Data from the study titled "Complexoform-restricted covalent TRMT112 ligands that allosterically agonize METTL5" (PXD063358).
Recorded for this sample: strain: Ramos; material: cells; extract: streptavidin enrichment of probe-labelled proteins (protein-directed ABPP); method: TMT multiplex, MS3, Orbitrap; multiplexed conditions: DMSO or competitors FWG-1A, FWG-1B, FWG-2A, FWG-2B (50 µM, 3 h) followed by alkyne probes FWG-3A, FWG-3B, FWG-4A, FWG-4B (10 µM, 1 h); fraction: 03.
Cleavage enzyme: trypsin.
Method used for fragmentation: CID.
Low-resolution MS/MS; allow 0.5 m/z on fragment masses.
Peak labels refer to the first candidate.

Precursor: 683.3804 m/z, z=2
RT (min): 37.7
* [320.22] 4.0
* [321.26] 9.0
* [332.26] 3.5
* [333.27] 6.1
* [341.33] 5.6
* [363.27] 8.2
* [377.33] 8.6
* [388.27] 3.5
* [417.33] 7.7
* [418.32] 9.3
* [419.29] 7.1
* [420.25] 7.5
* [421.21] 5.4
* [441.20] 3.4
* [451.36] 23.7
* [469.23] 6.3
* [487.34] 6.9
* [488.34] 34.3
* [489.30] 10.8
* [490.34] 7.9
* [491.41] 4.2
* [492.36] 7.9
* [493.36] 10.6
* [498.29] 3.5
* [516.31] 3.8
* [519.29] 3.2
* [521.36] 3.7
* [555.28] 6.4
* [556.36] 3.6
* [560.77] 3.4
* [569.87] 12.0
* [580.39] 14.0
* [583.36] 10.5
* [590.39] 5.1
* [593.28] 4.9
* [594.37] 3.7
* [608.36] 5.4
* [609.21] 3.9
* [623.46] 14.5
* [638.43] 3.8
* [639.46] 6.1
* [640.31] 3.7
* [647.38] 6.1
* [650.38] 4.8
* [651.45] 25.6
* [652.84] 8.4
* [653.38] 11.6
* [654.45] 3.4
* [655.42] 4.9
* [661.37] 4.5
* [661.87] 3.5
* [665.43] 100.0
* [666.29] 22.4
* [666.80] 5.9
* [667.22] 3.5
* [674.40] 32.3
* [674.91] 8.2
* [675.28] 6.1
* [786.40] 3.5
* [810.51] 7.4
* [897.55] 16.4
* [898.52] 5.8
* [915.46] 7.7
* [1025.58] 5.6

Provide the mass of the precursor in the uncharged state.
The value is 1364.746 Da, the product of (m/z − 1.00728) and 2.

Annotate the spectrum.
451.36  y1+ +K[+304.2071]
580.39  y2+ +E
810.51  y4+ +ET
897.55  y5+ +S
1025.58  y6+ +Q
569.87  y7++ +L
341.33  b3+ +NIL
469.23  b4+ +Q
786.40  b7+ +SET
915.46  b8+ +E
674.40  precursor-H2O++

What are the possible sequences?
NILQSETEK[+304.2071]
ID confidence: 99%

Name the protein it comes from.
Disks large-associated protein 5 (DLGAP5, Q15398), residues 435 to 443.

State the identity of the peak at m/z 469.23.
m/z 469.23 represents b4+, namely the first 4 residues (NILQ), charge 1+.

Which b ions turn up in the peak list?
b3, b4, b7 and b8.

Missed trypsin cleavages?
None present.